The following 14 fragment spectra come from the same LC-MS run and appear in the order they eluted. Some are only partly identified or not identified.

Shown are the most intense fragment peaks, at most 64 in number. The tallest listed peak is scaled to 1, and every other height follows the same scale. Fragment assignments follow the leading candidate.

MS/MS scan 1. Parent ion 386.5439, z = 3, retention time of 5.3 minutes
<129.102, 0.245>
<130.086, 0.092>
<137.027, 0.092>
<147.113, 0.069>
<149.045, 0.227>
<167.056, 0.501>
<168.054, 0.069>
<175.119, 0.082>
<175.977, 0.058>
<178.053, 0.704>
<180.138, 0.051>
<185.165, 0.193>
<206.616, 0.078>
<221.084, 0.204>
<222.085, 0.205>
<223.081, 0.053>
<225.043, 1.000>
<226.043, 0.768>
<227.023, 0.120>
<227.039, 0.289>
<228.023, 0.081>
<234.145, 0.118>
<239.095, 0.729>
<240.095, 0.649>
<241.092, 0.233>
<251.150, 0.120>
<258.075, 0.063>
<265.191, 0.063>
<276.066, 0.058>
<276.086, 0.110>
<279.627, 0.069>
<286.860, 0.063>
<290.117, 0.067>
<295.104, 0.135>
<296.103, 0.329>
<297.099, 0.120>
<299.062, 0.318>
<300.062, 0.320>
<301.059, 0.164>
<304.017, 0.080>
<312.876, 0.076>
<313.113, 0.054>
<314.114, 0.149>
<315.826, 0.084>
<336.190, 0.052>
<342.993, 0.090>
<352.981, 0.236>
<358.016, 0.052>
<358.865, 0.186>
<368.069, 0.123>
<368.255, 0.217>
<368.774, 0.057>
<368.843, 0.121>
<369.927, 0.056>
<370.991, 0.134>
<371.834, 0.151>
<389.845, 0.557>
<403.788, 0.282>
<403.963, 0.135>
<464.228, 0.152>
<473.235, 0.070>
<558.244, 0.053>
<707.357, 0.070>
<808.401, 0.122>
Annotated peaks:
mz,ion
147.113,y1
234.145,y2
707.357,y6
808.401,y7
473.235,y8²⁺
315.826,y8³⁺
129.102,y1-H2O
130.086,y1-NH3
464.228,y8-H2O²⁺
185.165,a2
Shortlist:
  VLHTSKEESK - likely, 80%

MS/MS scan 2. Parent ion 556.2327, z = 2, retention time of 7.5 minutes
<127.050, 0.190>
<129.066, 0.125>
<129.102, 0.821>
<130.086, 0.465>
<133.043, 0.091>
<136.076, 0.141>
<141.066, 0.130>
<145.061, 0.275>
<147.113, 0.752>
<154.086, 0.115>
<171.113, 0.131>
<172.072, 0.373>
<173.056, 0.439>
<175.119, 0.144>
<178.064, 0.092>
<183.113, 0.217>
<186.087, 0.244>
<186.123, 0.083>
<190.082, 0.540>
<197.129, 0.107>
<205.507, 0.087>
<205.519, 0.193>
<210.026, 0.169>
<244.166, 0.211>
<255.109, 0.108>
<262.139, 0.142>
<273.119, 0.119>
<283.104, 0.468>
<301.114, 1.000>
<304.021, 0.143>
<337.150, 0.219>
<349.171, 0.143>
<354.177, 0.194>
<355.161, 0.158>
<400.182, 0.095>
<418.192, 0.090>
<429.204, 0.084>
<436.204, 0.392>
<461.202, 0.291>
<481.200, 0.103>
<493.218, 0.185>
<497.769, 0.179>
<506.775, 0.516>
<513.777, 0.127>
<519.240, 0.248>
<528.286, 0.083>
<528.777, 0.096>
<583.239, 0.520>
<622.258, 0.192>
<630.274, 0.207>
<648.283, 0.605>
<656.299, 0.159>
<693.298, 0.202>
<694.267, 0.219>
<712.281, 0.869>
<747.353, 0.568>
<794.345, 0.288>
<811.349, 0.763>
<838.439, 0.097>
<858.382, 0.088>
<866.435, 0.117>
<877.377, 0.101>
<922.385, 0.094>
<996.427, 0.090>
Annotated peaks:
mz,ion
147.113,y1
262.139,y2
349.171,y3
436.204,y4
583.239,y5
712.281,y6
811.349,y7
996.427,y9
173.056,b2
301.114,b3
400.182,b4
129.102,y1-H2O
130.086,y1-NH3
418.192,y4-H2O
519.240,y5-CH4SO
648.283,y6-CH4SO
694.267,y6-H2O
747.353,y7-CH4SO
922.385,y8-NH3
461.202,y8-H2O²⁺
283.104,b3-H2O
145.061,a2
273.119,a3
186.087,int. GQ
Shortlist:
  N(deam)GQVEM(ox)SSDK - confident, 99%
Modifications: deamidation on N1 and oxidation on M6; Molecular formula: C42H70N12O21S

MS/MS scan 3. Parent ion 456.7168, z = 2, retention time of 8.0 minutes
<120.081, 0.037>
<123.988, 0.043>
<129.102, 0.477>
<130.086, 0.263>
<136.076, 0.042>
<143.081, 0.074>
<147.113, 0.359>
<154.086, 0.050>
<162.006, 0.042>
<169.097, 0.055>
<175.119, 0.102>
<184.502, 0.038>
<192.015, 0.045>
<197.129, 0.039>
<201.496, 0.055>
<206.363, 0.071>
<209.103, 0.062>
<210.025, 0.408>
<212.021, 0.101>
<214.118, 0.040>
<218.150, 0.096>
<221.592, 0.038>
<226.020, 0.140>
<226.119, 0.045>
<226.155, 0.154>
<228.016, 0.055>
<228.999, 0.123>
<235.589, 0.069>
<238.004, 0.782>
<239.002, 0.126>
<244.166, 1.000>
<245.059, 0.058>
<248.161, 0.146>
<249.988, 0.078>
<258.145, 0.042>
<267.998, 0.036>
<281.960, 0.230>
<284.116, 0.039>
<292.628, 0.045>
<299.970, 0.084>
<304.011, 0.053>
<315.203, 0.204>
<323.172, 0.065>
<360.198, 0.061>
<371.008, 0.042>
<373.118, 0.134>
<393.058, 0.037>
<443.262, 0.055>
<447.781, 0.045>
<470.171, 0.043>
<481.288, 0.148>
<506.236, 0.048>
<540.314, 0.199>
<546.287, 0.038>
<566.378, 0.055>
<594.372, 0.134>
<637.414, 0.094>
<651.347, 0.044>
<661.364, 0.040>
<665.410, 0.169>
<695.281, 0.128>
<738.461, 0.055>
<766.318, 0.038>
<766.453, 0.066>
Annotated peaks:
mz,ion
147.113,y1
218.150,y2
443.262,y4
540.314,y5
245.059,b2
373.118,b3
470.171,b4
695.281,b6
766.318,b7
129.102,y1-H2O
130.086,y1-NH3
651.347,y6-NH3
Shortlist:
  M(ox)D(-h2o)QPPQAK - probable, 90%
Modifications: oxidation on M1 and dehydration on D2; Molecular formula: C38H61N11O13S

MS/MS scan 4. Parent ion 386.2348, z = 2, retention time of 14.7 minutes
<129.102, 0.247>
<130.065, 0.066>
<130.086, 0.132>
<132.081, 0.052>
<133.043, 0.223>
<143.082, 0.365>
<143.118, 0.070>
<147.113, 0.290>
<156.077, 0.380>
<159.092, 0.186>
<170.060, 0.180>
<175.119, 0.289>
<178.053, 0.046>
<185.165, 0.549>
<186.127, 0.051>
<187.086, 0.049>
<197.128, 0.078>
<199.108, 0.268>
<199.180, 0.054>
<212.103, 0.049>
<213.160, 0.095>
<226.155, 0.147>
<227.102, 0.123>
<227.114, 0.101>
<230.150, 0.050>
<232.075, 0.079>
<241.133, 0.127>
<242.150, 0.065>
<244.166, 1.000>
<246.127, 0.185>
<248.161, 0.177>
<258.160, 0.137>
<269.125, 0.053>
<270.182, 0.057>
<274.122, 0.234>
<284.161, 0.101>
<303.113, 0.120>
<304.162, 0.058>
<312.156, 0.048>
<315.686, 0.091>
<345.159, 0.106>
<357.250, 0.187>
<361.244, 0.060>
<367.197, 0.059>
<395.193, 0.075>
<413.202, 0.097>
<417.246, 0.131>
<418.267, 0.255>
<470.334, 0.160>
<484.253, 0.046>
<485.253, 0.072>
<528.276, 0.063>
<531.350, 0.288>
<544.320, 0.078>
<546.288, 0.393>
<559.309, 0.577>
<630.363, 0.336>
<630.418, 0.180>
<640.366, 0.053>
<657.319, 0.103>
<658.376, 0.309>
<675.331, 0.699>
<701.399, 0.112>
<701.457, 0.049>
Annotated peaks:
mz,ion
147.113,y1
248.161,y2
361.244,y3
559.309,y5
658.376,y6
213.160,b2
129.102,y1-H2O
130.086,y1-NH3
230.150,y2-H2O
640.366,y6-H2O
185.165,a2
312.156,int. TD(-h2o)L
413.202,int. TD(-h2o)LT
Shortlist:
  LVTD(-h2o)LTK - possible, 50%
  LVT(-h2o)DLTK - possible, 40%
The fragments leave the site open.

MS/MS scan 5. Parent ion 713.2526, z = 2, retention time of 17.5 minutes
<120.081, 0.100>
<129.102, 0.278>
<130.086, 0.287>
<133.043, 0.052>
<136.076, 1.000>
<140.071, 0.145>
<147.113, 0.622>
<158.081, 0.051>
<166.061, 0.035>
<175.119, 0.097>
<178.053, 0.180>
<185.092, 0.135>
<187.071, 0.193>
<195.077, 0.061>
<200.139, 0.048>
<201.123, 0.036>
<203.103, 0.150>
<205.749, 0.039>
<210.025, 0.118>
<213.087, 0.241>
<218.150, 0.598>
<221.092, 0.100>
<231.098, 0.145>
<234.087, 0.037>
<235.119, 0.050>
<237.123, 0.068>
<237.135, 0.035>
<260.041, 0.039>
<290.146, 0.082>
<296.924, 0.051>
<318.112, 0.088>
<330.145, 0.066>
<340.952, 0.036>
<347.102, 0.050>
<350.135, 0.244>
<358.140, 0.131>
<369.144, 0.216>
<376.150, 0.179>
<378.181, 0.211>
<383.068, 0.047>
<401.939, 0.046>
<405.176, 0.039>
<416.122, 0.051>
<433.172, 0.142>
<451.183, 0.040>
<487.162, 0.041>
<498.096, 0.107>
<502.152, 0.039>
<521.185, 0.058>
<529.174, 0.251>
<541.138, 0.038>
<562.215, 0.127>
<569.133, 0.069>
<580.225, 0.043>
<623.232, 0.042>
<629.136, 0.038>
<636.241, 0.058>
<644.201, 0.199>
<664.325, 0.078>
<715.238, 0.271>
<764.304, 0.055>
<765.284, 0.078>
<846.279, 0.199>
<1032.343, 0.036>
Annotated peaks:
mz,ion
147.113,y1
218.150,y2
369.144,y3
529.174,y4
644.201,y5
715.238,y6
846.279,y7
1032.343,y9
231.098,b2
451.183,b4
580.225,b5
129.102,y1-H2O
130.086,y1-NH3
200.139,y2-H2O
201.123,y2-NH3
213.087,b2-H2O
376.150,b3-H2O
433.172,b4-H2O
562.215,b5-H2O
203.103,a2
187.071,int. GE
221.092,int. YG
318.112,int. GEM
347.102,int. ADC(cam)
350.135,int. YGE
383.068,int. C(cam)C(triox)A
498.096,int. ADC(cam)C(triox)
133.043,immonium C(cam)
136.076,immonium Y
Shortlist:
  ETYGEMADC(cam)C(triox)AK - probable, 90%
Modifications: carbamidomethylation on C9 and trioxidation on C10; Molecular formula: C54H84N14O25S3

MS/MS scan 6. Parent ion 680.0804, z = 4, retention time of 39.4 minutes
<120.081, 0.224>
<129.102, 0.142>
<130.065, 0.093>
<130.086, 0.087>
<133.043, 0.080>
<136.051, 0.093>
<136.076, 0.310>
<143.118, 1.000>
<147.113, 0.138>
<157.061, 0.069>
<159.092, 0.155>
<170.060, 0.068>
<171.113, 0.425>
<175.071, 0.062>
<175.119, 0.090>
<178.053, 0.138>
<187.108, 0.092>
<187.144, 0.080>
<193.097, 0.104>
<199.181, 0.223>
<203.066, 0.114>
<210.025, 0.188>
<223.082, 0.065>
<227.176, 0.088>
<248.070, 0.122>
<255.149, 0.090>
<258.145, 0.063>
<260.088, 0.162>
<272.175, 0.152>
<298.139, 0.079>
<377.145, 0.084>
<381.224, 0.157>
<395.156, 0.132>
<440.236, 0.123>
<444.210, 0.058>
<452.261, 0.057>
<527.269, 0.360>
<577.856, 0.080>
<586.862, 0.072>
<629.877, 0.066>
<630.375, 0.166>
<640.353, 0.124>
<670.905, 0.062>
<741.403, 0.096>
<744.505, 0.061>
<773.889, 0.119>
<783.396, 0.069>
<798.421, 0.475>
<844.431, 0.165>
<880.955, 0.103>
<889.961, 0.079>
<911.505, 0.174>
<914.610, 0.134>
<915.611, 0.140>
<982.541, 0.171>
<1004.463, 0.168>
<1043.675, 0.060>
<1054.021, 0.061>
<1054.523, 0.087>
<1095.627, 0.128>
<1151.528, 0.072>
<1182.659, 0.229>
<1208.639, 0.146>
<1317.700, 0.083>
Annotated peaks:
mz,ion
175.119,y1
440.236,y4
527.269,y5
640.353,y6
741.403,y7
798.421,y8
911.505,y9
982.541,y10
1095.627,y11
1182.659,y12
889.961,y18²⁺
171.113,b2
258.145,b3
1317.700,y13-H2O
773.889,y16-H2O²⁺
880.955,y18-H2O²⁺
1054.021,y21-H2O²⁺
1054.523,y21-NH3²⁺
143.118,a2
175.071,int. SD-CO
187.108,int. VS
203.066,int. SD
248.070,int. SC(cam)
260.088,int. SDG
133.043,immonium C(cam)
136.076,immonium Y
Shortlist:
  AVSDGYSC(cam)VTLGGDH(ox)SLAIGTISGHAR - likely, 70%

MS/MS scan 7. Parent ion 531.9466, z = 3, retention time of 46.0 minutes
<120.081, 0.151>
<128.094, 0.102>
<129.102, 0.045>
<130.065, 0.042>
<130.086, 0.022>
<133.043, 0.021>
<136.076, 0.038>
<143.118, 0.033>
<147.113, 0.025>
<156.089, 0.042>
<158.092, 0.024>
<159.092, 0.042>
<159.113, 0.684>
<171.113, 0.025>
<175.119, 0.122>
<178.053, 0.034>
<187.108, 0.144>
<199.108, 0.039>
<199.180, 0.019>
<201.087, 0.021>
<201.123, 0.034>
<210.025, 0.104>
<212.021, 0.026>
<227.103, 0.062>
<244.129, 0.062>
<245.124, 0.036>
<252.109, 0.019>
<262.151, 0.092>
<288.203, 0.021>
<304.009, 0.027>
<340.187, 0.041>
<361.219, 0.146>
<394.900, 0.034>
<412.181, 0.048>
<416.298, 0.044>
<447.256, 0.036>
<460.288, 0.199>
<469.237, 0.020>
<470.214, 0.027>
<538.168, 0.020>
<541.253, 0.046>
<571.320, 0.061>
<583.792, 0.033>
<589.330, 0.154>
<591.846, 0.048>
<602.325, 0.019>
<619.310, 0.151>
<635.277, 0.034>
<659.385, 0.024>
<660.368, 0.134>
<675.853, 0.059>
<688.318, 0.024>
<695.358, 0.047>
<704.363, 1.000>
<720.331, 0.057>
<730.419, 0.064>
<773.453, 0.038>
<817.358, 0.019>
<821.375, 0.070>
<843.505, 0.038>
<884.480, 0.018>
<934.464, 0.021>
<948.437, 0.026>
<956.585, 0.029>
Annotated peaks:
mz,ion
175.119,y1
262.151,y2
361.219,y3
460.288,y4
589.330,y5
660.368,y6
773.453,y7
583.792,y10²⁺
619.310,y11²⁺
675.853,y12²⁺
704.363,y13²⁺
187.108,b2
244.129,b3
821.375,b8
934.464,b9
158.092,y1-NH3
245.124,y2-NH3
571.320,y5-H2O
695.358,y13-H2O²⁺
159.113,a2
143.118,int. GL-CO
171.113,int. GL
201.087,int. AE
Shortlist:
  SVGLANQELAEVVSR and a sodium ion in place of a proton (+21.982 Da), position not fixed by the fragments - probable, 90%

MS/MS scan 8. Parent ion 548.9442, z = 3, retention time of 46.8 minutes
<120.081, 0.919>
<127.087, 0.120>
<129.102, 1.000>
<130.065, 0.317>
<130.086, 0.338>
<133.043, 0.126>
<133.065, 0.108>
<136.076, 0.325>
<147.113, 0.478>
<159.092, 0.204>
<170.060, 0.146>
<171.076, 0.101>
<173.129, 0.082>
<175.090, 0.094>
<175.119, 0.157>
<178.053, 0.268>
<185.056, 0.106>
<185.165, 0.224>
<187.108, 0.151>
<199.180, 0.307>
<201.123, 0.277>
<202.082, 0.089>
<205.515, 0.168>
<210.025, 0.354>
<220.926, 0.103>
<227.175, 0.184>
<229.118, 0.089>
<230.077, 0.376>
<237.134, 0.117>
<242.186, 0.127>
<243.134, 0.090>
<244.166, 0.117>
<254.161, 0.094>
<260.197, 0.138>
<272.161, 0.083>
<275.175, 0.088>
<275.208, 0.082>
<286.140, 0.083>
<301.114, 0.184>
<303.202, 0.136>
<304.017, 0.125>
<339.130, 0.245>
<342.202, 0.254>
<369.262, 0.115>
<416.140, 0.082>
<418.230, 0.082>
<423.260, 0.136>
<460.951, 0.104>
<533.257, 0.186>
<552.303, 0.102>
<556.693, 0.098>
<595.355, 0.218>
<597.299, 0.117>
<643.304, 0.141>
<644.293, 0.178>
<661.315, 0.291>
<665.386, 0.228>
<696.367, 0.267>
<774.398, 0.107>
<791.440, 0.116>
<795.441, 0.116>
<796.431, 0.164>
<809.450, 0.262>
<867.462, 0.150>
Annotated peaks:
mz,ion
147.113,y1
303.202,y3
418.230,y4
533.257,y5
661.315,y6
774.398,y7
227.175,b2
342.202,b3
129.102,y1-H2O
130.086,y1-NH3
643.304,y6-H2O
644.293,y6-NH3
199.180,a2
286.140,int. DLG
301.114,int. GEN
416.140,int. GEND
Shortlist:
  ILDLGENDLQDDGVK with an M+1 precursor - confident, 98%
Modifications: none; Molecular formula: C69H114N18O28

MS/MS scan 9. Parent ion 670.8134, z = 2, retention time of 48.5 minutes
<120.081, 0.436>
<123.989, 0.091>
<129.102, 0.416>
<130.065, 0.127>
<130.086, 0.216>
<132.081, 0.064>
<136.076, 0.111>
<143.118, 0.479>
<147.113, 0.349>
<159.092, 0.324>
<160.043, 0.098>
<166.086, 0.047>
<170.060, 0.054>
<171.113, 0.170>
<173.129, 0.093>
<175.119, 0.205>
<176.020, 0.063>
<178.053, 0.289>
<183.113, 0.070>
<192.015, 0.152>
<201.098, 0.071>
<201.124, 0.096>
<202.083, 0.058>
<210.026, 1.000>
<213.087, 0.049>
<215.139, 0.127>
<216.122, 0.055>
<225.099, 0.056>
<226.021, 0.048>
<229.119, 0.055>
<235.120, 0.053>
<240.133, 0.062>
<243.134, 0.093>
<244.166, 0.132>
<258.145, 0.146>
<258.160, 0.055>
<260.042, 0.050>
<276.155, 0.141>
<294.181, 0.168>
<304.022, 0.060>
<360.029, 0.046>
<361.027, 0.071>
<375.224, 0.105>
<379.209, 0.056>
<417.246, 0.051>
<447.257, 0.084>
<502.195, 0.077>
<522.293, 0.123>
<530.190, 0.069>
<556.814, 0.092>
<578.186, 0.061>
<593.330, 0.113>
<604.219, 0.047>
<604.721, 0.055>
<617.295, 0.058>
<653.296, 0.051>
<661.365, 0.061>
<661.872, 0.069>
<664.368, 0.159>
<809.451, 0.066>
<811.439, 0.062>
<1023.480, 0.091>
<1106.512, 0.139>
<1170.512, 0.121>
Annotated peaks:
mz,ion
147.113,y1
276.155,y2
375.224,y3
522.293,y4
593.330,y5
664.368,y6
811.439,y7
1023.480,y9
1170.512,y10
171.113,b2
530.190,b5
129.102,y1-H2O
130.086,y1-NH3
258.145,y2-H2O
1106.512,y10-CH4SO
143.118,a2
502.195,a5
120.081,immonium F
Shortlist:
  AVM(ox)D(-h2o)DFAAFVEK - possible, 45%
  AVM(ox)DD(-h2o)FAAFVEK - possible, 45%
The fragments leave the site open.

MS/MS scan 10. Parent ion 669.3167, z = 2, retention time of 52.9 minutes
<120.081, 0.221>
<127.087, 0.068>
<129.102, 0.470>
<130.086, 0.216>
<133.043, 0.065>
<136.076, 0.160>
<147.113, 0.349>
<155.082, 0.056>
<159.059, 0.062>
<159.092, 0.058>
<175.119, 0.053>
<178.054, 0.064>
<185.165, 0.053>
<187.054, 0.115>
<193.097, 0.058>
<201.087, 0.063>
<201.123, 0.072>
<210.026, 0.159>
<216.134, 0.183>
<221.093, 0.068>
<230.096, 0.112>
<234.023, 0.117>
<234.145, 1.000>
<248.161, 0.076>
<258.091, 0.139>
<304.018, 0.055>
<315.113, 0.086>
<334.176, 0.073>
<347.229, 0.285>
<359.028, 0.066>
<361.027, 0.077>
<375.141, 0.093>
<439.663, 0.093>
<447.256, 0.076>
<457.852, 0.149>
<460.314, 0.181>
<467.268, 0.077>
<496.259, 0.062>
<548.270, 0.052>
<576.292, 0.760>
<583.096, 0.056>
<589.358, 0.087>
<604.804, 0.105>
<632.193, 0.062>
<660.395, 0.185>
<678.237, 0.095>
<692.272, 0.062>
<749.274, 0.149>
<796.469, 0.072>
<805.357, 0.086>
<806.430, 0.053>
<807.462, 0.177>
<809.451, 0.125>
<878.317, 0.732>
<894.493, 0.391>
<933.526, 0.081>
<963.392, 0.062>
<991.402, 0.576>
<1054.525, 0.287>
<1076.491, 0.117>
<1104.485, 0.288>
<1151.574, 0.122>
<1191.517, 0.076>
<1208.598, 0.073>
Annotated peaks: -
Shortlist: not identified

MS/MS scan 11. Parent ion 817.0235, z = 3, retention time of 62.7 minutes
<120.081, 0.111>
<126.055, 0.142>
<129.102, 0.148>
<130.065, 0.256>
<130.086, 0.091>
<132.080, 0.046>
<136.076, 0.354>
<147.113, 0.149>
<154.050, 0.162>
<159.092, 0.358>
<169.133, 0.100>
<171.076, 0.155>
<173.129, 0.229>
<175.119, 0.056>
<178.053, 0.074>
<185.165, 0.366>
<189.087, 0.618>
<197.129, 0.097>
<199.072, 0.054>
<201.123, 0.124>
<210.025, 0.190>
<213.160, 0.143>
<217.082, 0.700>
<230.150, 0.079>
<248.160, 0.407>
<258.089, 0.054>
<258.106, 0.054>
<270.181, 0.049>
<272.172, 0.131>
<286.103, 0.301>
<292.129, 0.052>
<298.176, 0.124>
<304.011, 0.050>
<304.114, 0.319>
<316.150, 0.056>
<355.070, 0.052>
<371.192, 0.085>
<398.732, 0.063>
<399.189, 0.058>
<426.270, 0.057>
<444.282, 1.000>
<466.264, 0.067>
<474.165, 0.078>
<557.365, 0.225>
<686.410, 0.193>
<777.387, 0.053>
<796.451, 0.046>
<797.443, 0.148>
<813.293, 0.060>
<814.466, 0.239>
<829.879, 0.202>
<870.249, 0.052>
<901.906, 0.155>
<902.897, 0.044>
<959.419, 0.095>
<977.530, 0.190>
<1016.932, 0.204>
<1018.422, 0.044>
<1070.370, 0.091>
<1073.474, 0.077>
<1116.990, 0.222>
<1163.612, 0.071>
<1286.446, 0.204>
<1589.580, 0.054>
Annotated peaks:
mz,ion
147.113,y1
248.160,y2
444.282,y4
557.365,y5
686.410,y6
814.466,y7
977.530,y8
1163.612,y9
959.419,y16²⁺
1016.932,y17²⁺
1073.474,y18²⁺
1116.990,y19²⁺
217.082,b2
304.114,b3
813.293,b8
1070.370,b10
1286.446,b12
129.102,y1-H2O
130.086,y1-NH3
230.150,y2-H2O
426.270,y4-H2O
270.181,y5-H2O²⁺
796.451,y7-H2O
797.443,y7-NH3
398.732,y7-H2O²⁺
199.072,b2-H2O
286.103,b3-H2O
399.189,b4-H2O
189.087,a2
169.133,int. PV-CO
173.129,int. SL-CO
197.129,int. PV
201.123,int. SL
258.089,int. PC(cam)
292.129,int. YQ
298.176,int. PVT
316.150,int. SLD
371.192,int. QEL
474.165,int. PC(cam)TD
136.076,immonium Y
159.092,immonium W
Shortlist:
  SESLDDGSPC(cam)TDWYQELPVTK with a sodium ion in place of a proton (+21.982 Da); the site is not settled - probable, 90%

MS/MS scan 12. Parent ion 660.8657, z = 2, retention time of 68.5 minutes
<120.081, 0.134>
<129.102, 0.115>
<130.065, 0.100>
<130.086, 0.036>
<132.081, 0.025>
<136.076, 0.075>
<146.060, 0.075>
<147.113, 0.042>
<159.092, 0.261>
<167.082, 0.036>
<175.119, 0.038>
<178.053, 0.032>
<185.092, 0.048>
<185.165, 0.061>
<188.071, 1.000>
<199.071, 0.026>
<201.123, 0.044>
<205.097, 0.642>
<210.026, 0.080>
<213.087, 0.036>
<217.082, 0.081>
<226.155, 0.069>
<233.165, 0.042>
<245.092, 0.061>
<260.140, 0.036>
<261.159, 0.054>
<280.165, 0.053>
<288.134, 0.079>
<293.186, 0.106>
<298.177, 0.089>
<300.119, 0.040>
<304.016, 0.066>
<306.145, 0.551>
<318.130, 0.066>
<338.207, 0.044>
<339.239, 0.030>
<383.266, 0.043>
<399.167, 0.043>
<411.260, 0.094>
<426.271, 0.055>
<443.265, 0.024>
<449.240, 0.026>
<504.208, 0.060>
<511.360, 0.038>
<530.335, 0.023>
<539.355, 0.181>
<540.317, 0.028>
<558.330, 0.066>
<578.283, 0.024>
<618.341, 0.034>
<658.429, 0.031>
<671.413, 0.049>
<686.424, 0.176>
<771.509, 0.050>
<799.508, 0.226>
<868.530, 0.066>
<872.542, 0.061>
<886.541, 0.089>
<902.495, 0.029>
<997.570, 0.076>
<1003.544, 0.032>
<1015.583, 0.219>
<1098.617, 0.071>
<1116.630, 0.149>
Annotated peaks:
mz,ion
205.097,y1
306.145,y2
226.155,b2
426.271,b4
539.355,b5
686.424,b6
799.508,b7
886.541,b8
1015.583,b9
1116.630,b10
288.134,y2-H2O
504.208,y4-H2O
868.530,b8-H2O
997.570,b9-H2O
1098.617,b10-H2O
511.360,a5
658.429,a6
771.509,a7
167.082,int. PS-H2O
185.092,int. PS
199.071,int. SE-H2O
201.123,int. SL
217.082,int. SE
233.165,int. IF-CO
261.159,int. IF
280.165,int. PSL-H2O
298.177,int. PSL
300.119,int. SET-H2O
318.130,int. SET
411.260,int. PSLI
558.330,int. PSLIF
671.413,int. PSLIFL
120.081,immonium F
159.092,immonium W
Shortlist:
  KPSLIFLSETW - confident, 99%
Modifications: none; Molecular formula: C64H97N13O17; Specificity: one end was not made by the enzyme

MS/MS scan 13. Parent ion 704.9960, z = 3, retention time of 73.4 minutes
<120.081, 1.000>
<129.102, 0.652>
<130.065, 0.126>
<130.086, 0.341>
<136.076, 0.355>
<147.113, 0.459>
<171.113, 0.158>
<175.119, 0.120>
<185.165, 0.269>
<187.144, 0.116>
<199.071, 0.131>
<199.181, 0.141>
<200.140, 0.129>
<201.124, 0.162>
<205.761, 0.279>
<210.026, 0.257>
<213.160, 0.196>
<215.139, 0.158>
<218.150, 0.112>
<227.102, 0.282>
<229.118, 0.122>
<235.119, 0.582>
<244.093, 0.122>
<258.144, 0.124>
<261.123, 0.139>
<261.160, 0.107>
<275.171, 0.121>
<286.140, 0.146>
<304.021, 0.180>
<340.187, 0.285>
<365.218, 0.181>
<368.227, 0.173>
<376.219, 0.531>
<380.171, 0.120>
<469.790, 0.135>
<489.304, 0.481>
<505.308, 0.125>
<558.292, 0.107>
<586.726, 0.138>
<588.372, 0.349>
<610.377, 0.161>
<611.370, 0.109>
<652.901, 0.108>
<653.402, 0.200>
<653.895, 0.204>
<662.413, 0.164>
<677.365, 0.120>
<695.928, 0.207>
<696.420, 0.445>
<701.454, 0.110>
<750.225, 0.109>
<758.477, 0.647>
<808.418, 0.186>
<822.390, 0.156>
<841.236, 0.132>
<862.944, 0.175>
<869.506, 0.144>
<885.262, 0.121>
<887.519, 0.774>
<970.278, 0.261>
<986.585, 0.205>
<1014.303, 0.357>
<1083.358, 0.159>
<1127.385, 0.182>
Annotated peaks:
mz,ion
147.113,y1
275.171,y2
376.219,y3
489.304,y4
588.372,y5
701.454,y6
758.477,y7
887.519,y8
986.585,y9
171.113,b2
885.262,b8
1014.303,b9
1127.385,b10
129.102,y1-H2O
130.086,y1-NH3
258.144,y2-NH3
869.506,y8-H2O
200.140,a3
286.140,int. VEG
Shortlist:
  LGGTIDDC(cam)ELVEGLVLTQK with an iron(III) ion in place of three protons (+52.911 Da) (unlocalised) - probable, 90%

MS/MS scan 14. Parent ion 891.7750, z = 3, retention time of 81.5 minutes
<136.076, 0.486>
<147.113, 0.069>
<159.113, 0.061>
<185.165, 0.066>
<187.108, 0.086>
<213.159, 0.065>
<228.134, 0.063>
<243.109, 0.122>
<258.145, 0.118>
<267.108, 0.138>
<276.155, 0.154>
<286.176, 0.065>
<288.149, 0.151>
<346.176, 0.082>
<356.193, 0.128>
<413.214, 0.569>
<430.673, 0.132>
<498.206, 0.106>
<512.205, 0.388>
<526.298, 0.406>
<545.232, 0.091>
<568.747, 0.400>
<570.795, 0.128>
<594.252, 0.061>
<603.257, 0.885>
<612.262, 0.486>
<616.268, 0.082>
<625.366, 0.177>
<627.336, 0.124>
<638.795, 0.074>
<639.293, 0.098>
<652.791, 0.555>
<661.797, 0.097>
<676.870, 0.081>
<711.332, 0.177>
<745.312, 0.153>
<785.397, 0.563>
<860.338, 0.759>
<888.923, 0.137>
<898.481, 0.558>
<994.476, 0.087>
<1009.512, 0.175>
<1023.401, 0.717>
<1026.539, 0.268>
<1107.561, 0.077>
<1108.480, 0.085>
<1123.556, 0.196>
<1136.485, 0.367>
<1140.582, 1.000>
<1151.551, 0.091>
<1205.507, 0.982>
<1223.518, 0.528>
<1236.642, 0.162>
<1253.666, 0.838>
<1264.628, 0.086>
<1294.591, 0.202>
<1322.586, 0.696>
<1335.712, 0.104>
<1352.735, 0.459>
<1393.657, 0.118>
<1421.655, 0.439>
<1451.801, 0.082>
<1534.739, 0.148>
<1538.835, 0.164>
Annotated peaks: -
Shortlist: unassigned

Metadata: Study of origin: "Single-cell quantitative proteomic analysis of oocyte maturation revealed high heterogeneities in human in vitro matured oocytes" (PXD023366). The material is from Homo sapiens. Sample conditions: material: oocyte (single cell); time: metaphase II; treatment: in vivo maturation. Peptides were produced with trypsin as the protease. Instrument = Q Exactive HF; fragmentation = HCD.